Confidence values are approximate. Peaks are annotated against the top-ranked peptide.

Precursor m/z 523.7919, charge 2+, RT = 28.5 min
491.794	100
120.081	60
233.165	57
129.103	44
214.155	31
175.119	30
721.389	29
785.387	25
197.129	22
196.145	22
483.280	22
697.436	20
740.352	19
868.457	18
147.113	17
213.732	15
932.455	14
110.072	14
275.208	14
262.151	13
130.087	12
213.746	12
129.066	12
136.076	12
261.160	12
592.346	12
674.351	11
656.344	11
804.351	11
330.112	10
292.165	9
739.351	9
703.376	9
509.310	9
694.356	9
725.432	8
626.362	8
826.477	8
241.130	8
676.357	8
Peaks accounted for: 175.12 [y1 +R], 626.36 [b5], 725.43 [b6 +V], 826.48 [y7-CH4SO], 697.44 [a6], 491.79 [parent-CH4SO 2+]
First choice: RENILVM[Oxidation]R (prob. 90%)
Modified residues: oxidation on M7 | Calculated mass: 1045.5702 Da | Precursor mass error: -1.0 ppm | Matched intensity: 22% | Backbone bonds with an ion: 3 of 7 | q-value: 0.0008 | Neutral mass: 1045.569 Da | Order not shown by the fragments: R1-L5
Probable second peptide in the scan: LFEM[Oxidation]AYKK [z=2] - 147.11 [y1], 261.16 [b2], 275.21 [y2], 509.31 [y4], 656.34 [y5], 785.39 [y6], 932.46 [y7]

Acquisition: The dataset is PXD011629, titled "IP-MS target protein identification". The proteins underwent trypsin digestion. MS/MS fragmentation: HCD.